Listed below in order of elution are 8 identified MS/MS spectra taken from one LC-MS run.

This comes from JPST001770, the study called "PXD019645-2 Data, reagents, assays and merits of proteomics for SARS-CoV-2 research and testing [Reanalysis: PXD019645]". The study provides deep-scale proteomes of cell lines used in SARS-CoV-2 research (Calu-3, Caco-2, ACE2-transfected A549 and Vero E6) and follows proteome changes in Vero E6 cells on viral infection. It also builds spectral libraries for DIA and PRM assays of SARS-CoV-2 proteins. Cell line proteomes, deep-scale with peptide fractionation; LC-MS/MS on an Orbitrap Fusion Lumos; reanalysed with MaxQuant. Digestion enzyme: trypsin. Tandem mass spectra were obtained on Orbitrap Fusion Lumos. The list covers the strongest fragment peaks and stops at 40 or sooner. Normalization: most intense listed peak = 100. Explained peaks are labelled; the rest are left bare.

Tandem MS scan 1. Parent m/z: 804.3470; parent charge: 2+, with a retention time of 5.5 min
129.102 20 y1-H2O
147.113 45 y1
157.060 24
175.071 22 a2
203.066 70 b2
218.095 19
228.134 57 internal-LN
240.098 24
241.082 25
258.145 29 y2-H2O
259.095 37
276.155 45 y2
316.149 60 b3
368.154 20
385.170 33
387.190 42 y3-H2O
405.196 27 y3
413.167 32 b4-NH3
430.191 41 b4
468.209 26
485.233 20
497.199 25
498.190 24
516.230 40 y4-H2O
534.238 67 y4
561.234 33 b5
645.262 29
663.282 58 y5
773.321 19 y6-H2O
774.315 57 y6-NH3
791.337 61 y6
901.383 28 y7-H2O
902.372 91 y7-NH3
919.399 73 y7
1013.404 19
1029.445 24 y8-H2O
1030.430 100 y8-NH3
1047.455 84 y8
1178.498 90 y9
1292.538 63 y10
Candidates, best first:
- SDLNMQQQEEEEK, 0.99
Molecular formula: C63H102N18O29S | Share of listed intensity explained: 81% | Bond coverage: 11 of 12

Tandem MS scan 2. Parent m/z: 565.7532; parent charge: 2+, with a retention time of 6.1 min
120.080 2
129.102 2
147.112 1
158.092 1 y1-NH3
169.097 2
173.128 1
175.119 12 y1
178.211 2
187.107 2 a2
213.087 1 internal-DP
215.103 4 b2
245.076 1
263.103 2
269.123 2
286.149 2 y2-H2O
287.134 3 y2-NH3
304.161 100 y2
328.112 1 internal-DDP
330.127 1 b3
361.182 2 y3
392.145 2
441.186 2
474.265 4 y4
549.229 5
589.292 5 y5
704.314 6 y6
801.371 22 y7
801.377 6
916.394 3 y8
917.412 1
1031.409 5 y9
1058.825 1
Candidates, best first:
- VDDPDDLGER, 0.99
Molecular formula: C45H71N13O21 | Share of listed intensity explained: 85% | Bond coverage: 9 of 9

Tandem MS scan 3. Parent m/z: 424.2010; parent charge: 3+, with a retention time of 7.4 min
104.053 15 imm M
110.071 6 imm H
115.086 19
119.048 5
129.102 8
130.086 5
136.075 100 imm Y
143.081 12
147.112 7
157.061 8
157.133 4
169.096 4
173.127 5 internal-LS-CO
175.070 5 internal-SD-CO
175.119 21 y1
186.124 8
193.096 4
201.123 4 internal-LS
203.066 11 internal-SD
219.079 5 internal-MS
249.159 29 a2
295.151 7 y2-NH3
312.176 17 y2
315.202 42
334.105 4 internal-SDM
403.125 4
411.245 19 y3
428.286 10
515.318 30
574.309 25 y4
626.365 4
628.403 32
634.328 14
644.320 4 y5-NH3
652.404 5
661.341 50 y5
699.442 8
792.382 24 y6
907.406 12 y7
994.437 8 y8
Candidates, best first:
- YLSDMSYVHR, 0.99
Molecular formula: C56H83N15O17S | Share of listed intensity explained: 62% | Bond coverage: 8 of 9

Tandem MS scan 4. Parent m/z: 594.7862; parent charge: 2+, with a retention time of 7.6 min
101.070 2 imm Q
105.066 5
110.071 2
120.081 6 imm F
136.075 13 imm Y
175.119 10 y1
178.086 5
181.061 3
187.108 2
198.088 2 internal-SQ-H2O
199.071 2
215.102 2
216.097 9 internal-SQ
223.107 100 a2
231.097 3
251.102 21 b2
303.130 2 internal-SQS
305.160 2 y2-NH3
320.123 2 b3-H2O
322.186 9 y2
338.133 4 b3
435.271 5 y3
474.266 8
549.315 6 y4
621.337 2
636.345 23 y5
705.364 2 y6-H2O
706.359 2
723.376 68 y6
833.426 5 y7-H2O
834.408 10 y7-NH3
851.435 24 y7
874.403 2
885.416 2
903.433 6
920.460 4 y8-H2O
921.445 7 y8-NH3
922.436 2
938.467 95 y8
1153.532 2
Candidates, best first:
- SYSQSSNLFR, 0.99
Molecular formula: C51H77N15O18 | Share of listed intensity explained: 89% | Bond coverage: 8 of 9

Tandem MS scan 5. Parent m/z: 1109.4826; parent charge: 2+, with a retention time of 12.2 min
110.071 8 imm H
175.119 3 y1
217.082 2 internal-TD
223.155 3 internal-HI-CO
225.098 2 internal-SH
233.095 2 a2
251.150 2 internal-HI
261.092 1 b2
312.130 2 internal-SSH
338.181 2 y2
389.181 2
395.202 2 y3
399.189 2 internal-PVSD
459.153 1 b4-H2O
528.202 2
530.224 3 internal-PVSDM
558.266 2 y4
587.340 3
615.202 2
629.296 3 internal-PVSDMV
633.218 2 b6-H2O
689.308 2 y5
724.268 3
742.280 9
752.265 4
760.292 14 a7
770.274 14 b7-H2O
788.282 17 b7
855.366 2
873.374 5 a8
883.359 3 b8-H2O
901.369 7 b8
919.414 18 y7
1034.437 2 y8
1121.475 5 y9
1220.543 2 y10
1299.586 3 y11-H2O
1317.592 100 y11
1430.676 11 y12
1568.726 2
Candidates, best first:
- EMTDSSHIPVSDMVMYGYR, 0.99
Molecular formula: C94H144N24O32S3 | Share of listed intensity explained: 89% | Bond coverage: 12 of 18

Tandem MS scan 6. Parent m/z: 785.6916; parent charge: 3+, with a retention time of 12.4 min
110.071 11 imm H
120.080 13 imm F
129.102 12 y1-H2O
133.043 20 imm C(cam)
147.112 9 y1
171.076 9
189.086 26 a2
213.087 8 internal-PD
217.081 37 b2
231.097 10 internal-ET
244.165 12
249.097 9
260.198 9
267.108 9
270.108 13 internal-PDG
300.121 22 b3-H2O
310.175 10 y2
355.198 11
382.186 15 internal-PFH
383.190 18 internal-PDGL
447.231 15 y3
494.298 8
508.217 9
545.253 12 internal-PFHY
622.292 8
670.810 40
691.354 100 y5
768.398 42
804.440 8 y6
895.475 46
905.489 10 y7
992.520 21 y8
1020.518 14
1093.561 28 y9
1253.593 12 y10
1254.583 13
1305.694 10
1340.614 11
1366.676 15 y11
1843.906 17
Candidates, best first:
- SETEC[+57.0215]PDGLLC[+57.0215]TSTIPFHYK, 0.99
Molecular formula: C102H155N25O35S2 | Share of listed intensity explained: 62% | Bond coverage: 11 of 19

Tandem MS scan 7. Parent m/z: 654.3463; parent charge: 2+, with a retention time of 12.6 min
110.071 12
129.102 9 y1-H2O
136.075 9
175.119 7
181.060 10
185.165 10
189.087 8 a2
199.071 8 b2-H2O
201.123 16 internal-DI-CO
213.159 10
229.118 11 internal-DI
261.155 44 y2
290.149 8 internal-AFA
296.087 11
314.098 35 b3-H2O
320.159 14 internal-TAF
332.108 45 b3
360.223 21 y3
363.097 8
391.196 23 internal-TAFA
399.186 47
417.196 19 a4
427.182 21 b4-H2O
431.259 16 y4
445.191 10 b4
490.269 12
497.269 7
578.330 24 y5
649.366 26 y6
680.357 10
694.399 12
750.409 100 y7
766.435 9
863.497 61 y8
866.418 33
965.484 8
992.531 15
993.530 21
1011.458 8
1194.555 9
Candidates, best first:
- ESDIITAFAVNK, 0.99
Molecular formula: C58H94N14O20 | Share of listed intensity explained: 66% | Bond coverage: 8 of 11

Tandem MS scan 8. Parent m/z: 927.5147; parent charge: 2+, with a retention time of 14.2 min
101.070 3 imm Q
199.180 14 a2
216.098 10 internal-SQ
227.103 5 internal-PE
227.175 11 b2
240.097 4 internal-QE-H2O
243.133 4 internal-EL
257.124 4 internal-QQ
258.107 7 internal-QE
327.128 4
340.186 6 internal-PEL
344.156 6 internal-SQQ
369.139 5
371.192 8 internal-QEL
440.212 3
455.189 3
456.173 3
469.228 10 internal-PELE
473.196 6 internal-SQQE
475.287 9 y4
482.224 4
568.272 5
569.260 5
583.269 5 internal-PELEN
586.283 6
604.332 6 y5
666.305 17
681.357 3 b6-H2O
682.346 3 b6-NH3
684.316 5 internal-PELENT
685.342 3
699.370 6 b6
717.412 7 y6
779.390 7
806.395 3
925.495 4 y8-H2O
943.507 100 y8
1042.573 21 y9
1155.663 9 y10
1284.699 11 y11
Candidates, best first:
- LLSQQELVPELENTIK, 0.99
Molecular formula: C82H140N20O28 | Share of listed intensity explained: 81% | Bond coverage: 8 of 15